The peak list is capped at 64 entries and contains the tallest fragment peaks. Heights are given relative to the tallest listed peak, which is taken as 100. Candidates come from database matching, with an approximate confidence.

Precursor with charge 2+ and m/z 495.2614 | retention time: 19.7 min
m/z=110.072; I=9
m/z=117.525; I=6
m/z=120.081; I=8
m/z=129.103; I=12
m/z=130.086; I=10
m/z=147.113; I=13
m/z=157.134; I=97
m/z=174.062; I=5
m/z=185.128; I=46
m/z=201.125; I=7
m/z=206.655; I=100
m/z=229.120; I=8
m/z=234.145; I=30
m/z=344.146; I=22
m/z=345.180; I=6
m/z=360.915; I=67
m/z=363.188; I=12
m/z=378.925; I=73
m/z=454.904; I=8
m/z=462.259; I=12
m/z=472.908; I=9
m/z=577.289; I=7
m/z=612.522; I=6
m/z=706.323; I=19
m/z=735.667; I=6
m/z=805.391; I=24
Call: AIVEDVESK - very strong
Mods: none
Formula: C42H72N10O17
Calculated mass: 988.5077 Da
Mass error: +0.6 ppm
Share of listed intensity explained: 52%
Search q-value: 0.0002
Residues the ladder does not order: A1-I2
Annotated peaks: 157.134: a2; 185.128: b2; 234.145: y2; 805.391: y7; 344.146: int. VED; 706.323: y6; 147.113: y1; 129.103: y1-H2O; 363.188: y3; 462.259: y4; 130.086: y1-NH3; 229.120: int. VE; 201.125: int. VE-CO; 577.289: y5; 345.180: y3-H2O

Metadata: Organism: Pyrococcus furiosus. Experimental condition: strain: HisOnly; material: His-tag affinity eluate from cell lysate; genotype: plasmid expressing 6xHis-tag only; treatment: pulldown bait: His-tag only (control); time: 12 hours growth; medium: half-strength SME with yeast extract, peptone, pyruvate; setting: 95 °C, anaerobic. Cleaved with trypsin. Instrument: Q Exactive HF.